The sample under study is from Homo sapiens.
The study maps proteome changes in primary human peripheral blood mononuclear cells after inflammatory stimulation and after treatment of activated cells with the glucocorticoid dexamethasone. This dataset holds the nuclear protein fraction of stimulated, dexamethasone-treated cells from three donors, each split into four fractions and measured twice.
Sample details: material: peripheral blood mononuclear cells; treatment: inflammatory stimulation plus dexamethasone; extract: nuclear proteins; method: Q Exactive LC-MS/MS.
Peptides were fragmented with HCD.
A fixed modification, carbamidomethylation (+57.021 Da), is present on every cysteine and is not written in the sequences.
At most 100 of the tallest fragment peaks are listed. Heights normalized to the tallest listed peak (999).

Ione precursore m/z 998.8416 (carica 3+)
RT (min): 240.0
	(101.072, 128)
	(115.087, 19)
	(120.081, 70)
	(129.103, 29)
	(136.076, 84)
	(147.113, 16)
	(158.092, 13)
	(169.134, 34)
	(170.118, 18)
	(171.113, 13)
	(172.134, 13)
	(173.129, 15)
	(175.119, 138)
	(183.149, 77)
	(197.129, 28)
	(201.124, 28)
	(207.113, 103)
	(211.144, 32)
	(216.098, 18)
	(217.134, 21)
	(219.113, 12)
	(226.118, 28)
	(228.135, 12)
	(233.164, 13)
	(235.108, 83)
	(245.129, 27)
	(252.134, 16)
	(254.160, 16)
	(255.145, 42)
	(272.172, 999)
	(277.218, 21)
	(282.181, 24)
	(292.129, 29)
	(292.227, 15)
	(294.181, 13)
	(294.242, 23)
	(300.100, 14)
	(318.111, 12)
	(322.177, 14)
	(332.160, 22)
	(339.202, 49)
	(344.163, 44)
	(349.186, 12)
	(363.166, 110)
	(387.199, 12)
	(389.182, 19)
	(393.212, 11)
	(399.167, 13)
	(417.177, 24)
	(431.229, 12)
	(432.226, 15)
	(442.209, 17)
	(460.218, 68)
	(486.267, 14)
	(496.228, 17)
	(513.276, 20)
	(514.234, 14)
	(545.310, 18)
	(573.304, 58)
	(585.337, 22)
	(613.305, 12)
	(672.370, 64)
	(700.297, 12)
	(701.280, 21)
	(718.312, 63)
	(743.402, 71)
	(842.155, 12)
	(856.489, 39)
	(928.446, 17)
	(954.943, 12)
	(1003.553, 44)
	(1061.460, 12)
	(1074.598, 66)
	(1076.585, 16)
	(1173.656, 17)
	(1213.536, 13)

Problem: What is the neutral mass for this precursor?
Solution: It is 2993.503 Da, since (m/z − 1.00728) × 3 gives that value.

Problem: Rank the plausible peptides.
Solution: AYQPIPFSQSGNPVM(+15.99)STVAFLASVVDPR (prob. 0.99)

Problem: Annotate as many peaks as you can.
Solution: 175.119 (y1 +R), 272.172 (y2 +P), 387.199 (y3 +D), 486.267 (y4 +V), 585.337 (y5 +V), 672.370 (y6 +S), 743.402 (y7 +A), 856.489 (y8 +L), 1003.553 (y9 +F), 1074.598 (y10 +A), 1173.656 (y11 +V), 235.108 (b2 +AY), 363.166 (b3 +Q), 460.218 (b4 +P), 573.304 (b5 +I), 158.092 (y1-NH3), 254.160 (y2-H2O), 255.145 (y2-NH3), 442.209 (b4-H2O), 207.113 (a2), 432.226 (a4), 545.310 (a5), 169.134 (int(PV-CO)), 171.113 (int(VA)), 173.129 (int(TV-CO)), 183.149 (int(PI-CO)), 197.129 (int(PV)), 201.124 (int(TV)), 211.144 (int(PI)), 216.098 (int(SQ)), 217.134 (int(PF-CO)), 219.113 (int(AF)), 226.118 (int(QP)), 245.129 (int(PF)), 292.129 (int(YQ)), 332.160 (int(PFS)), 339.202 (int(QPI)), 344.163 (int(PVM(+15.99))), 389.182 (int(YQP)), 101.072 (imm Q), 120.081 (imm F), 136.076 (imm Y)

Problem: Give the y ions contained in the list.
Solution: y1, y2, y3, y4, y5, y6, y7, y8, y9, y10 and y11.

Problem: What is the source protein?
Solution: SWI/SNF complex subunit SMARCC2 (SMARCC2, Q8TAQ2), residues 660 to 687.

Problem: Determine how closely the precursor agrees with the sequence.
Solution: The m/z calculates to 998.8392, so the error is +2.4 ppm.

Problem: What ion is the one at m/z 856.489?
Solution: The peak at m/z 856.489 belongs to y8, i.e. the last 8 residues (LASVVDPR), charge 1+.